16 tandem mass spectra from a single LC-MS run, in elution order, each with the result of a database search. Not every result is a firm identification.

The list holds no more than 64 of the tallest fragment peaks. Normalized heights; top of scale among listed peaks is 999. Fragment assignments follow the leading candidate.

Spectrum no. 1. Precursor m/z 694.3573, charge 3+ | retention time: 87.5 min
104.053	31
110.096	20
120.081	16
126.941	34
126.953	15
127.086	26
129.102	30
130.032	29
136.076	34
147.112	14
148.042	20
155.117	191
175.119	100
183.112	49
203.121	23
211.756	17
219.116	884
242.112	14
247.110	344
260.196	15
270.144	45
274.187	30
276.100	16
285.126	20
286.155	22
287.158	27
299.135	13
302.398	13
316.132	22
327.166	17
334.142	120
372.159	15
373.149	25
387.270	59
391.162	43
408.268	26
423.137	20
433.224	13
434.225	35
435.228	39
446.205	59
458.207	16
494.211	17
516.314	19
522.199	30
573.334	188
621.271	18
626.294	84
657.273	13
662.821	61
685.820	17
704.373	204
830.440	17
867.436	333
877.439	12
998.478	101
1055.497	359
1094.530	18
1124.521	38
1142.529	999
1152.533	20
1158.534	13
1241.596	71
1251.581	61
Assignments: -
Suggested sequence: no reliable match
Observed mass: 2080.050 Da

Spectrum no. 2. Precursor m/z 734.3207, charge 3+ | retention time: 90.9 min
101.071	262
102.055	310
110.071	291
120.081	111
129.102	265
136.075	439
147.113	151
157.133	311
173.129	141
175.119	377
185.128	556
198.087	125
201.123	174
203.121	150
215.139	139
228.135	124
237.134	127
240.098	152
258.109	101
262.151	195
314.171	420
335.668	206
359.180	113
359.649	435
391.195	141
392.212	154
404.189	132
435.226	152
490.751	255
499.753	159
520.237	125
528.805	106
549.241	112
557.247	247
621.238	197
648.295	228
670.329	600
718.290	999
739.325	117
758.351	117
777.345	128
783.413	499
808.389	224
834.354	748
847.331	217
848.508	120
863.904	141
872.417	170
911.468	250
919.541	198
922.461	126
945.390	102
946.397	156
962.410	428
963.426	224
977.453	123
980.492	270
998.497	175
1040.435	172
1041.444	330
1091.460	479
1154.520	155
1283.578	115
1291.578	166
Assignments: 175.119 (y1), 404.189 (y4), 621.238 (y6), 718.290 (y7), 359.649 (y7^2), 847.331 (y8), 946.397 (y9), 963.426 (b9), 391.195 (internal-LNY), 102.055 (Imm-E), 136.075 (Imm-Y)
Suggested sequence: ATLNYLN[Deamidated]GDYEVEPGC[Carbamidomethyl]GGDR (leaning) or ATLN[Deamidated]YLNGDYEVEPGC[Carbamidomethyl]GGDR (doubtful)
The peaks do not settle the modification site.
From protein: Adenylate cyclase type 5 (Adcy5, P84309)
Location: 610-629
Observed mass: 2199.940 Da

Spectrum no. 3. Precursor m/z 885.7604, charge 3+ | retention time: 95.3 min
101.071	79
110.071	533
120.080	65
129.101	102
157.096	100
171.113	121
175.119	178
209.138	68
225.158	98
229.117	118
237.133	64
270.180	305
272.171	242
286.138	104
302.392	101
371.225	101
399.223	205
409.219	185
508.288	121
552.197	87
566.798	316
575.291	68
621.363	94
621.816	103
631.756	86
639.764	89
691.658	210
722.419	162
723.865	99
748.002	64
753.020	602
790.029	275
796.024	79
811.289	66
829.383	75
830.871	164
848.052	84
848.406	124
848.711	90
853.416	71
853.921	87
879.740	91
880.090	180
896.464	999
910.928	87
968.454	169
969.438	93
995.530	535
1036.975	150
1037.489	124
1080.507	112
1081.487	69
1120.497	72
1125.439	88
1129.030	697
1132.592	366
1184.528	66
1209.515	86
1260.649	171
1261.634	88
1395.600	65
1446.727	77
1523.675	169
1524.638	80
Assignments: 175.119 (y1), 409.219 (y3), 508.288 (y4), 621.363 (y5), 722.419 (y6), 896.464 (y7), 995.530 (y8), 1132.592 (y9), 566.798 (y9^2), 1260.649 (y10), 853.416 (y14^2), 968.454 (y16^2), 1036.975 (y17^2), 1080.507 (y18^2), 1129.030 (y19^2), 796.024 (y20^3), 848.052 (y22^3), 171.113 (b2), 270.180 (b3), 399.223 (b4), 1209.515 (b11), 1395.600 (b13), 1523.675 (b14), 830.871 (b15^2), 621.816 (y10-H2O^2), 1184.528 (y20-H2O^2), 639.764 (b12-H2O^2), 371.225 (a4), 880.090 (p-NH3^3), 129.101 (internal-GV-CO), 157.096 (internal-GV), 209.138 (internal-HV-CO), 229.117 (internal-VE), 237.133 (internal-HV), 286.138 (internal-GVE), 552.197 (internal-PSHDD), 101.071 (Imm-Q), 110.071 (Imm-H), 120.080 (Imm-F), 853.921 (y14^2 M+1), 1037.489 (y17^2 M+1), 1261.634 (y10 M+1)
Suggested sequence: LGVEPSHDDC[Carbamidomethyl]VSVQHVC[Propionamide]TIVSFR (fairly confident)
Backbone bonds with an ion: 18 of 22
From protein: Hexokinase-1 (Hk1, P17710)
Location: 415-437
Observed mass: 2654.259 Da

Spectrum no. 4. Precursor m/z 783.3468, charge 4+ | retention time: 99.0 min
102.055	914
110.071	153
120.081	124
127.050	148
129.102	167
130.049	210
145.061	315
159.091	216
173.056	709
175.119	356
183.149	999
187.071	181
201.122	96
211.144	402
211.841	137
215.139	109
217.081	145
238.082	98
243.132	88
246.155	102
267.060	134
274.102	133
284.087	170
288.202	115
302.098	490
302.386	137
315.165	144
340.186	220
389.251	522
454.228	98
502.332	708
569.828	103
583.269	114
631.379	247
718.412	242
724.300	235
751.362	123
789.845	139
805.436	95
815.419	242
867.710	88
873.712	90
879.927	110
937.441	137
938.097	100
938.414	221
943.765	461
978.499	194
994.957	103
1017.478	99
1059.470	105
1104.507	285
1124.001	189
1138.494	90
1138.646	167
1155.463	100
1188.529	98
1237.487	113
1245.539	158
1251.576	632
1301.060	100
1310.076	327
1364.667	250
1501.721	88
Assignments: 175.119 (y1), 288.202 (y2), 389.251 (y3), 502.332 (y4), 631.379 (y5), 718.412 (y6), 805.436 (y7), 1017.478 (y9), 1104.507 (y10), 1251.576 (y11), 1364.667 (y12), 1501.721 (y13), 751.362 (y13^2), 815.419 (y14^2), 879.927 (y15^2), 937.441 (y16^2), 994.957 (y17^2), 1059.470 (y18^2), 1124.001 (y19^2), 1188.529 (y20^2), 1245.539 (y21^2), 1310.076 (y22^2), 873.712 (y22^3), 943.765 (y24^3), 173.056 (b2), 302.098 (b3), 1301.060 (y22-H2O^2), 284.087 (b3-H2O), 145.061 (a2), 274.102 (a3), 183.149 (internal-PI-CO), 187.071 (internal-GE), 211.144 (internal-PI), 215.139 (internal-LT), 217.081 (internal-SE), 243.132 (internal-IE), 340.186 (internal-EPI), 454.228 (internal-PIEN), 583.269 (internal-PIENE), 102.055 (Imm-E), 110.071 (Imm-H), 120.081 (Imm-F)
Suggested sequence: DGEPIENEEEDDEKHIFSD[Dehydrated]DSSELTIR (tentative) or DGEPIENEEEDDEKHIFSDD[Dehydrated]SSELTIR (doubtful) or DGEPIENEEEDDEKHIFS[Dehydrated]DDSSELTIR (doubtful)
The peaks do not settle the modification site.
Observed mass: 3129.358 Da

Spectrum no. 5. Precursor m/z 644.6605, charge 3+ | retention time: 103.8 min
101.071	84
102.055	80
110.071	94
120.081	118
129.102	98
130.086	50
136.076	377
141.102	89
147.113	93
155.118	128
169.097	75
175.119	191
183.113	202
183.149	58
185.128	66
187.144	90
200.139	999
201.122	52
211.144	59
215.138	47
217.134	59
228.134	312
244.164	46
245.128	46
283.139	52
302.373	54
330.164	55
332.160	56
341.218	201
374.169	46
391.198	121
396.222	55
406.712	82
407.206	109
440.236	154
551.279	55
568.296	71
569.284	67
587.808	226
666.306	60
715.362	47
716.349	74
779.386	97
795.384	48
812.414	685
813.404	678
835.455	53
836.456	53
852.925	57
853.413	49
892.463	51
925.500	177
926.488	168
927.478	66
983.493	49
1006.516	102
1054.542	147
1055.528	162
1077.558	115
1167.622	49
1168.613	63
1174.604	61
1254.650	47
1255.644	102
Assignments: 175.119 (y1), 440.236 (y4), 569.284 (y5), 716.349 (y6), 813.404 (y7), 407.206 (y7^2), 926.488 (y8), 1055.528 (y9), 1168.613 (y10), 1255.644 (y11), 852.925 (y15^2), 228.134 (b2), 391.198 (b3), 374.169 (b3-NH3), 200.139 (a2), 183.113 (internal-SL-H2O), 183.149 (internal-LP-CO), 201.122 (internal-SL), 211.144 (internal-LP), 217.134 (internal-PF-CO), 245.128 (internal-PF), 330.164 (internal-SLE), 101.071 (Imm-Q), 102.055 (Imm-E), 110.071 (Imm-H), 120.081 (Imm-F), 136.076 (Imm-Y), 853.413 (y15^2 M+1), 927.478 (y8 M+1)
Suggested sequence: NLYGTQSLELPFQ[Deamidated]GAHR (tentative) or NLYGTQ[Deamidated]SLELPFQGAHR (tentative)
The peaks do not settle the modification site.
Observed mass: 1930.960 Da

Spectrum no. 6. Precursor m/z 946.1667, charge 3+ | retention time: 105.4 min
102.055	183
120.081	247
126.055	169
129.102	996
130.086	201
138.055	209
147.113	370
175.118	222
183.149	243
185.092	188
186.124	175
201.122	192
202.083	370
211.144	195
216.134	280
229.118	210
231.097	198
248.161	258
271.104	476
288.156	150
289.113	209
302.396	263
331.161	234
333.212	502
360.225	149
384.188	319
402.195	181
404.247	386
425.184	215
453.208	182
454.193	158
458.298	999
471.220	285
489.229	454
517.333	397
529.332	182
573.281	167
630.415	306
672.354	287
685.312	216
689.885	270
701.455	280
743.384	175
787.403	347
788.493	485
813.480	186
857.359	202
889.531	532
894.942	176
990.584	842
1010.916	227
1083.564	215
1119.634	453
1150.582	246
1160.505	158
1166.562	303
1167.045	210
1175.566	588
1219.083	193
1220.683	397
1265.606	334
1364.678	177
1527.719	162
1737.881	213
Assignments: 147.113 (y1), 248.161 (y2), 458.298 (y4), 529.332 (y5), 813.480 (y8), 1150.582 (y10), 1265.606 (y11), 1364.678 (y12), 1527.719 (y13), 1737.881 (y15), 216.134 (b2), 331.161 (b3), 573.281 (b5), 672.354 (b6), 129.102 (y1-H2O), 130.086 (y1-NH3), 102.055 (Imm-E)
Suggested sequence: SKDIEVLEGKPIYVDC[Propionamide]YGNLAPLTK (leaning)
Observed mass: 2835.478 Da

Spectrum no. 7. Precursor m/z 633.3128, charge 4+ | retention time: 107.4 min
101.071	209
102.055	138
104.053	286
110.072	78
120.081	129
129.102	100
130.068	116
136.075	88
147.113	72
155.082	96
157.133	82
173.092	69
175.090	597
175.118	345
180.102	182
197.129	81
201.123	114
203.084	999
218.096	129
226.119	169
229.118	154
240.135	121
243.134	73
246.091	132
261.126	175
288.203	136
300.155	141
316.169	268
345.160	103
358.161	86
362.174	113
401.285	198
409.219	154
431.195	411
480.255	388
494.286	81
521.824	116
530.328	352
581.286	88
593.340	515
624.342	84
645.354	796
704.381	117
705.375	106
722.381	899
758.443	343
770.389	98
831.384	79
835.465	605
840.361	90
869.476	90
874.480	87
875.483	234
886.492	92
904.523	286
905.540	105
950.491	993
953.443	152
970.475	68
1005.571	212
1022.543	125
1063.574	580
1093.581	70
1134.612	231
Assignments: 175.118 (y1), 288.203 (y2), 401.285 (y3), 530.328 (y4), 645.354 (y5), 758.443 (y6), 886.492 (y7), 246.091 (b2), 345.160 (b3), 581.286 (b5), 840.361 (b8), 953.443 (b9), 869.476 (y7-NH3), 218.096 (a2), 358.161 (internal-LDE), 101.071 (Imm-Q), 102.055 (Imm-E), 104.053 (Imm-M), 110.072 (Imm-H)
Suggested sequence: AC[Propionamide]VVHGSDLKDMTSEQLDEILR (leaning)
Observed mass: 2529.222 Da

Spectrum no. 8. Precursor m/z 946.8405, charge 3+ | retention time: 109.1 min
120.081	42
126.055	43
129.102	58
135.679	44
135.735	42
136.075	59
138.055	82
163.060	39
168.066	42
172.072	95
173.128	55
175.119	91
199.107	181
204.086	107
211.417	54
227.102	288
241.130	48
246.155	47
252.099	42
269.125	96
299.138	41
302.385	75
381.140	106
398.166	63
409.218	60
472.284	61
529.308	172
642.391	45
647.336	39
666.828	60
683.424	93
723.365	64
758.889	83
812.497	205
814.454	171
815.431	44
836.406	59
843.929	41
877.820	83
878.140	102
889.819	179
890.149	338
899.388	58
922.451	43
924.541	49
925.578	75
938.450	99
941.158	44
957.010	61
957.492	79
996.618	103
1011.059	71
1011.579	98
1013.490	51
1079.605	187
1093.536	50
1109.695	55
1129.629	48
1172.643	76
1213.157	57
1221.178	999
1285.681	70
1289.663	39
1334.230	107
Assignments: 175.119 (y1), 472.284 (y4), 529.308 (y5), 642.391 (y6), 812.497 (y8), 925.578 (y9), 996.618 (y10), 1109.695 (y11), 1011.059 (y20^2), 1079.605 (y21^2), 1172.643 (y23^2), 1221.178 (y24^2), 1285.681 (y25^2), 1334.230 (y26^2), 889.819 (y26^3), 172.072 (b2), 269.125 (b3), 398.166 (b4), 252.099 (b3-NH3), 381.140 (b4-NH3), 241.130 (a3), 941.158 (p-NH3^3), 199.107 (internal-PE-CO), 227.102 (internal-PE), 890.149 (y26^3 M+1)
Suggested sequence: GNPEPSVHC[Propionamide]ARPEGGAVLALGLLGPVTR (leaning)
Observed mass: 2837.500 Da

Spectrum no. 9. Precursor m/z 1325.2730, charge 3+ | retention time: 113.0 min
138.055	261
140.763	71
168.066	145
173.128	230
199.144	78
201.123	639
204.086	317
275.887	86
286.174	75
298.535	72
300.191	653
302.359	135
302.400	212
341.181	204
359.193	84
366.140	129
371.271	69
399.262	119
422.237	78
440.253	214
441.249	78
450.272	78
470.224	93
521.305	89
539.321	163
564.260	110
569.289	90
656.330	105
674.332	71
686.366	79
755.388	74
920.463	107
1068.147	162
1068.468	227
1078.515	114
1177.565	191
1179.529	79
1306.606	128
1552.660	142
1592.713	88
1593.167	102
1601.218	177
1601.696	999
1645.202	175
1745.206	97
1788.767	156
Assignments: -
Suggested sequence: unidentified
Observed mass: 3972.797 Da

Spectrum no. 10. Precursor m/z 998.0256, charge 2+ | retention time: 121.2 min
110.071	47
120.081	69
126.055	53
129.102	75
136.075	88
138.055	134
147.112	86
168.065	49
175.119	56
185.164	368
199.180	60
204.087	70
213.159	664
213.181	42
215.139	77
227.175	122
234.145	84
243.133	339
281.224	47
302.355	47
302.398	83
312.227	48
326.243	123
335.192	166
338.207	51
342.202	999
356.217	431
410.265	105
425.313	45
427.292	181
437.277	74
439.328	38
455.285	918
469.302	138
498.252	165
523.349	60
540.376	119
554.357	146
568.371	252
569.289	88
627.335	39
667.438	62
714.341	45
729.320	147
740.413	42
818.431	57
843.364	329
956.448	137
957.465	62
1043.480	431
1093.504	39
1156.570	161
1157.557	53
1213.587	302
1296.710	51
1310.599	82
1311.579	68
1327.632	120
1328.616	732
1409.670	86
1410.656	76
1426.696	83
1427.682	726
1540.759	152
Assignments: 147.112 (y1), 234.145 (y2), 335.192 (y3), 498.252 (y4), 569.289 (y5), 729.320 (y6), 843.364 (y7), 956.448 (y8), 1043.480 (y9), 1156.570 (y10), 1213.587 (y11), 1328.616 (y12), 1427.682 (y13), 714.341 (y13^2), 1540.759 (y14), 213.159 (b2), 342.202 (b3), 455.285 (b4), 568.371 (b5), 667.438 (b6), 129.102 (y1-H2O), 1310.599 (y12-H2O), 1311.579 (y12-NH3), 1409.670 (y13-H2O), 1410.656 (y13-NH3), 818.431 (y15-H2O^2), 437.277 (b4-H2O), 185.164 (a2), 427.292 (a4), 540.376 (a5), 199.180 (internal-LI-CO), 215.139 (internal-LE-CO), 227.175 (internal-LI), 243.133 (internal-LE), 326.243 (internal-LIV), 338.207 (internal-LEL-H2O), 356.217 (internal-LEL), 469.302 (internal-LELI), 136.075 (Imm-Y), 957.465 (y8 M+1), 1157.557 (y10 M+1)
Suggested sequence: VLELIVN[Deamidated]GISINC[Carbamidomethyl]AYTSK (confident)
Backbone bonds with an ion: 16 of 17
From protein: Plasma membrane calcium-transporting ATPase 4 (Atp2b4, Q6Q477)
Location: 501-518
Observed mass: 1994.037 Da

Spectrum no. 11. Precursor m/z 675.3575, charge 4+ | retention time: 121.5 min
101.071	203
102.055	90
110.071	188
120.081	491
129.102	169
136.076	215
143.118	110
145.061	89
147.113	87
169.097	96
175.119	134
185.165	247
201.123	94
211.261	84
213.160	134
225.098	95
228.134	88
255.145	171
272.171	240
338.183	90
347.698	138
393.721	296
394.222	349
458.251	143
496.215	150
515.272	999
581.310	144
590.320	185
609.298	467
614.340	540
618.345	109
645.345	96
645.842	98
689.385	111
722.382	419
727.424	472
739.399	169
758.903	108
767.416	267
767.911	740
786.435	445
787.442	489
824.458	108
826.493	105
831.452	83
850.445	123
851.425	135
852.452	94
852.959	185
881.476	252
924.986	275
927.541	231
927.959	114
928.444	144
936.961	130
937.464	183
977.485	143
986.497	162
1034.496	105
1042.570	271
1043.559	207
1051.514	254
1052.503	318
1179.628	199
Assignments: 175.119 (y1), 272.171 (y2), 458.251 (y3), 515.272 (y4), 614.340 (y5), 727.424 (y6), 826.493 (y7), 927.541 (y8), 1042.570 (y9), 1179.628 (y10), 590.320 (y10^2), 739.399 (y13^2), 767.911 (y14^2), 824.458 (y15^2), 852.959 (y16^2), 881.476 (y17^2), 924.986 (y18^2), 496.215 (b5), 609.298 (b6), 722.382 (b7), 850.445 (b8), 937.464 (b9), 1051.514 (b11), 936.961 (b19^2), 986.497 (b20^2), 255.145 (y2-NH3), 581.310 (y10-H2O^2), 645.345 (y11-H2O^2), 758.903 (y14-H2O^2), 1034.496 (b11-NH3), 927.959 (b19-H2O^2), 928.444 (b19-NH3^2), 145.061 (a2), 185.165 (internal-VL-CO), 201.123 (internal-TV), 213.160 (internal-VL), 225.098 (internal-SH), 228.134 (internal-GGL), 338.183 (internal-SHL), 101.071 (Imm-Q), 110.071 (Imm-H), 645.842 (y11-H2O^2 M+1), 1043.559 (y9 M+1), 1052.503 (b11 M+1)
Suggested sequence: DGVSHLIQSGGLGGLQHN[Deamidated]TVLVGWPR (confident)
Backbone bonds with an ion: 19 of 25
Observed mass: 2697.401 Da

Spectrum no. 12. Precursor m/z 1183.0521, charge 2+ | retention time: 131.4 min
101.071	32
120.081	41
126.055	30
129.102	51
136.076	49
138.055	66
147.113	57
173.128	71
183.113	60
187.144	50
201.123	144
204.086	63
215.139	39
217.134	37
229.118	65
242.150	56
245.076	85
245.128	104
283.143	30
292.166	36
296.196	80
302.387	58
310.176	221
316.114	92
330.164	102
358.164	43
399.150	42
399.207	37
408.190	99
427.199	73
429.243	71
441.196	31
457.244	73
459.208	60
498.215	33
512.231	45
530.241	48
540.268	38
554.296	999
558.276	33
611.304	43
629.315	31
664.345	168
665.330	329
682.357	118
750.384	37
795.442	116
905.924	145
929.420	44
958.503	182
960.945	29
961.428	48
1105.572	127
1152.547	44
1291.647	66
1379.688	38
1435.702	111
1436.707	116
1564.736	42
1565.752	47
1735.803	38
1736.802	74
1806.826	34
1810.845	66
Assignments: 147.113 (y1), 310.176 (y2), 457.244 (y3), 554.296 (y4), 682.357 (y5), 795.442 (y6), 958.503 (y7), 1105.572 (y8), 1291.647 (y9), 1435.702 (y11), 1564.736 (y12), 1735.803 (y14), 201.123 (b2), 558.276 (b5), 629.315 (b6), 929.420 (b9), 129.102 (y1-H2O), 292.166 (y2-H2O), 665.330 (y5-NH3), 183.113 (b2-H2O), 296.196 (b3-H2O), 540.268 (b5-H2O), 611.304 (b6-H2O), 173.128 (a2), 187.144 (internal-TL-CO), 215.139 (internal-TL), 217.134 (internal-PF-CO), 229.118 (internal-LD), 242.150 (internal-IQ), 245.076 (internal-DE), 245.128 (internal-PF), 316.114 (internal-DEA), 330.164 (internal-TLD), 358.164 (internal-LDE), 408.190 (internal-PFY), 459.208 (internal-TLDE), 101.071 (Imm-Q), 120.081 (Imm-F), 136.076 (Imm-Y), 1436.707 (y11 M+1), 1565.752 (y12 M+1), 1736.802 (y14 M+1)
Suggested sequence: VTLDEAGNEGSWFYIQPFYK at M+1 (tentative) or VTLDEAGN[Deamidated]EGSWFYIQPFYK (tentative)
Observed mass: 2364.090 Da (M+1 peak)

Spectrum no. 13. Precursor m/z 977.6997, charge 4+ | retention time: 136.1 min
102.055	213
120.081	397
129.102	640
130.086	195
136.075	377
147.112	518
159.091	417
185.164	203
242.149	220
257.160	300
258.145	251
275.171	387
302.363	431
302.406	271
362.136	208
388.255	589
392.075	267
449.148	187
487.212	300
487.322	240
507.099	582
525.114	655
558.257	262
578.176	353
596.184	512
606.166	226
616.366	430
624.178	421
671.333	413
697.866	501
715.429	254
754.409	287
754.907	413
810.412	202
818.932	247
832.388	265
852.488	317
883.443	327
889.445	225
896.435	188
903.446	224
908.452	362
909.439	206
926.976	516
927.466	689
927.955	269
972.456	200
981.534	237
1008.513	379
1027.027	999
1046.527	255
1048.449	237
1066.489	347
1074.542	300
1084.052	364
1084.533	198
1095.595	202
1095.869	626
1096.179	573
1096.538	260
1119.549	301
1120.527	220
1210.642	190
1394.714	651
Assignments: 147.112 (y1), 275.171 (y2), 388.255 (y3), 487.322 (y4), 616.366 (y5), 715.429 (y6), 852.488 (y7), 981.534 (y8), 1394.714 (y12), 697.866 (y12^2), 754.409 (y13^2), 818.932 (y14^2), 883.443 (y15^2), 926.976 (y16^2), 1027.027 (y18^2), 908.452 (y24^3), 1046.527 (y27^3), 525.114 (b4), 624.178 (b5), 129.102 (y1-H2O), 130.086 (y1-NH3), 257.160 (y2-H2O), 258.145 (y2-NH3), 810.412 (y14-NH3^2), 1074.542 (y19-H2O^2), 392.075 (b3-H2O), 507.099 (b4-H2O), 606.166 (b5-H2O), 102.055 (a1), 596.184 (a5), 242.149 (internal-LQ), 362.136 (internal-DVM[Oxidation]), 449.148 (internal-M[Oxidation]DW), 487.212 (internal-NDKE), 159.091 (Imm-W), 754.907 (y13^2 M+1), 927.466 (y16^2 M+1), 927.955 (y16^2 M+2)
Suggested sequence: EC[Trioxidation]EDVM[Oxidation]DWINDKEAIVTSEELGQDLEHVEVLQK (leaning)
Observed mass: 3906.770 Da

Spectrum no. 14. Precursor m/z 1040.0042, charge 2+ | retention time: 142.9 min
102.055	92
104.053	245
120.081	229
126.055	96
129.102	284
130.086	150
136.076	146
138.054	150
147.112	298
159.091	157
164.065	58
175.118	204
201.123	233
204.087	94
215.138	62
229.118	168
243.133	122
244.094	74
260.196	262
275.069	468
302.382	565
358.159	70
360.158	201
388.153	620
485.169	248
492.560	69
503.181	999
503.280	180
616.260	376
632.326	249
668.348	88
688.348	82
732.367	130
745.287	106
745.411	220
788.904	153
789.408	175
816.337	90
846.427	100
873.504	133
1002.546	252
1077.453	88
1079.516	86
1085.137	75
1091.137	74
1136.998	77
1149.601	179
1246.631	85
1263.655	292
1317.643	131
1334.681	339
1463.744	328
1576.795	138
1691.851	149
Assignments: 147.112 (y1), 260.196 (y2), 503.280 (y4), 632.326 (y5), 745.411 (y6), 873.504 (y7), 1002.546 (y8), 1149.601 (y9), 1263.655 (y10), 1334.681 (y11), 1463.744 (y12), 732.367 (y12^2), 1576.795 (y13), 788.904 (y13^2), 1691.851 (y14), 846.427 (y14^2), 275.069 (b2), 388.153 (b3), 503.181 (b4), 616.260 (b5), 816.337 (b7), 1077.453 (b9), 129.102 (y1-H2O), 130.086 (y1-NH3), 1246.631 (y10-NH3), 1317.643 (y11-NH3), 485.169 (b4-H2O), 360.158 (a3), 201.123 (internal-ID-CO), 215.138 (internal-LE-CO), 229.118 (internal-ID), 243.133 (internal-LE), 244.094 (internal-EN), 358.159 (internal-DLE), 102.055 (Imm-E), 104.053 (Imm-M), 120.081 (Imm-F), 789.408 (y13^2 M+1)
Suggested sequence: [Formyl]-DMIDLEANFEKIENELK (fairly confident)
Backbone bonds with an ion: 14 of 16
Observed mass: 2077.994 Da

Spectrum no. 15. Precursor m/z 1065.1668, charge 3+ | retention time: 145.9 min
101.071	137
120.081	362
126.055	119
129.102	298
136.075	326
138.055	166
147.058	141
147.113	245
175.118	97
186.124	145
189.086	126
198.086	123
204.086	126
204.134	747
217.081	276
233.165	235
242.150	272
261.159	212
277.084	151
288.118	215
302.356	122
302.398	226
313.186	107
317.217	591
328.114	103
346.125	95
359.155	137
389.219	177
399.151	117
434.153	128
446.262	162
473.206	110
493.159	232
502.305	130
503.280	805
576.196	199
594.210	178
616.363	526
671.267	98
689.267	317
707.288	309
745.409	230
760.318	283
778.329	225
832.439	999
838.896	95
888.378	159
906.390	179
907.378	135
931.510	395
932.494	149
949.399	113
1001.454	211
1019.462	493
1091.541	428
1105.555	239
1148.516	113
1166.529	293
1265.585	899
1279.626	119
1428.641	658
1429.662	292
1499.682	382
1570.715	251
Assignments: 147.113 (y1), 204.134 (y2), 317.217 (y3), 446.262 (y4), 503.280 (y5), 616.363 (y6), 745.409 (y7), 832.439 (y8), 931.510 (y9), 1091.541 (y10), 1265.585 (y11), 1428.641 (y12), 1499.682 (y13), 1570.715 (y14), 217.081 (b2), 346.125 (b3), 493.159 (b4), 594.210 (b5), 707.288 (b6), 778.329 (b7), 906.390 (b8), 1019.462 (b9), 1166.529 (b10), 1279.626 (b11), 129.102 (y1-H2O), 186.124 (y2-H2O), 328.114 (b3-H2O), 576.196 (b5-H2O), 760.318 (b7-H2O), 888.378 (b8-H2O), 1001.454 (b9-H2O), 1148.516 (b10-H2O), 189.086 (a2), 233.165 (internal-LF-CO), 242.150 (internal-QL), 261.159 (internal-LF), 277.084 (internal-EM[Oxidation]), 288.118 (internal-SEA), 313.186 (internal-LAQ), 359.155 (internal-SEAA), 389.219 (internal-QLF), 434.153 (internal-C[Propionamide]C[Carbamidomethyl]V), 502.305 (internal-QLFL), 101.071 (Imm-Q), 120.081 (Imm-F), 136.075 (Imm-Y), 907.378 (b8 M+1), 1429.662 (y12 M+1)
Suggested sequence: SEEM[Oxidation]TLAQLFLQSEAAYC[Propionamide]C[Carbamidomethyl]VSELGELGK (fairly confident)
Backbone bonds with an ion: 24 of 27
Observed mass: 3192.479 Da

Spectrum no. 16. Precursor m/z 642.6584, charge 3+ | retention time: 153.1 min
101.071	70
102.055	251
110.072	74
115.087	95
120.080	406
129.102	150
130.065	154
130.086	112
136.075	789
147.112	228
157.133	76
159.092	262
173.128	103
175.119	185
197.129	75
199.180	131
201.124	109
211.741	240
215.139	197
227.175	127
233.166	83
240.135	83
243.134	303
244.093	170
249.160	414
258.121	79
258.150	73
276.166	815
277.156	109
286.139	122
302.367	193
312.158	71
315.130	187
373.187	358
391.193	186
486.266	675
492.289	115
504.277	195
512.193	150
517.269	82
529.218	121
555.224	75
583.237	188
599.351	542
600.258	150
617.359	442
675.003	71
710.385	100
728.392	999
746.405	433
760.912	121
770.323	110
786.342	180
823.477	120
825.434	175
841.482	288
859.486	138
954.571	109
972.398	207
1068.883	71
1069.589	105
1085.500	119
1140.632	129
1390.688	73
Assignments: -
Suggested sequence: unknown
Observed mass: 1924.953 Da

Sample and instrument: Organisms in this study: Mus musculus and Rattus norvegicus. Multi-epitope affinity purifications with many antibodies against synaptic proteins, using solubilized mouse brain membranes, were analysed by label-free MS to map trans-synaptic protein networks; IgG and target-knockout APs serve as negative controls. Knockdown of the tetraspanin T178B in cultured neurons tested its role in the Neurexin-T178-PTPR core module. Recorded for this sample: material: brain membrane fraction; treatment: none (input membranes); method: Q Exactive HF-X, HCD top25. Digestion was done with trypsin. MS2 fragmentation method: HCD.